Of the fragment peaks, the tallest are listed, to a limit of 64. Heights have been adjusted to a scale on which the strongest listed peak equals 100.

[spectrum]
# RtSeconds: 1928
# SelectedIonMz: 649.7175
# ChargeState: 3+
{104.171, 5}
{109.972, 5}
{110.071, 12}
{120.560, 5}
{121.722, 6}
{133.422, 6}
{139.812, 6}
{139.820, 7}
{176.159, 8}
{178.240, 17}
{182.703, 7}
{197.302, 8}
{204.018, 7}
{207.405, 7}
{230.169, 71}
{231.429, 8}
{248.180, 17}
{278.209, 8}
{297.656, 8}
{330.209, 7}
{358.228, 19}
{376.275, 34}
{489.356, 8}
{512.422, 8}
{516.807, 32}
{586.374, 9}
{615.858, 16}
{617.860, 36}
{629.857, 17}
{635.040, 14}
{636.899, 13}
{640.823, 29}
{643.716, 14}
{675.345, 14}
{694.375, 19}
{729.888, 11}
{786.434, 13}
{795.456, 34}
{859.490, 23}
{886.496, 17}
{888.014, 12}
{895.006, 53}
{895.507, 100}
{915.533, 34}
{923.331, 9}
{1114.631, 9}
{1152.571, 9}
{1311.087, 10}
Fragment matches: 376.275 y(1)+ +K[TMT6plex] | 489.356 y(2)+ +L | 915.533 y(6)+ | 636.899 y(7)++ +K[TMT6plex] | 795.456 y(10)++ +STE | 358.228 b(1)+ +[TMT6plex]-Q | 675.345 b(4)+ +STE | 516.807 b(5)++ +K[TMT6plex] | 629.857 b(7)++ +PE | 694.375 b(8)++ +E | 729.888 b(9)++ +A | 786.434 b(10)++ +L | 643.716 precursor-H2O+++ | 230.169 tag ion
Putative IDs:
1) [TMT6plex]-QSTEK[TMT6plex]PEEALK[TMT6plex] (0.99)
Modified residues: a TMT 6/10/11-plex tag on the N-terminus, a TMT 6/10/11-plex tag on K5 and a TMT 6/10/11-plex tag on K11; Elemental formula: C77[13C]12H150N17[15N]3O27; Calculated mass: 1946.1293 Da; Mass error: +0.7 ppm; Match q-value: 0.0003; From protein: A kinase-anchoring proteins AKAP-5 and AKAP-12 calmodulin (CaM)-binding domain-containing protein (AKAP12, A0ABI7Y1Y1); Taxon: Felis catus; Precursor neutral mass: 1946.131 Da; Stretches of unproven order: S2-E4, P6-E7

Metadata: Organism: Felis catus. The study profiles metabolic reprogramming in the kidneys of domestic cats with spontaneous chronic kidney disease, comparing healthy controls, early-stage (IRIS 1/2) and late-stage (IRIS 3/4) CKD. Renal cortex and medulla proteomes were measured with TMT 6-plex multiplexing, with pooled reference channels in every set, alongside serum metabolomics and tissue RNA-seq. Sample conditions: material: kidney cortex. Digested with trypsin. The instrument in this experiment was Orbitrap Fusion Lumos.